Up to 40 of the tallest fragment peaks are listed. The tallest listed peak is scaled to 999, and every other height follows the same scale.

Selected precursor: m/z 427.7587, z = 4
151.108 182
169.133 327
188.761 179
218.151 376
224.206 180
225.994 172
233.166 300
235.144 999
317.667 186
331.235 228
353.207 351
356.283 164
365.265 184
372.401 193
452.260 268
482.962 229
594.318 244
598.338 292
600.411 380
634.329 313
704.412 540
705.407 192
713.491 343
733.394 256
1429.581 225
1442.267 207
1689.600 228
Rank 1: YVPVKGDHVIGIVIAK (confidence 0.90)
Mass error: -1.5 ppm
Backbone bonds with an ion: 4 of 15
From protein: Exosome complex component RRP40 (Exosc3, Q7TQK4)
Species: Mus musculus
Neutral mass: 1707.006 Da
Order not shown by the fragments: Y1-V9, G11-V13, A15-K16
Labelled peaks: 218.151 -> y2, 235.144 -> a2, 331.235 -> y3, 600.411 -> y6, 634.329 -> internal-PVKGDH, 713.491 -> y7

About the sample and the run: Sample source (organism): Mus musculus. Digestion protease: trypsin. Which instrument and fragmentation? Orbitrap Exploris 480 and HCD.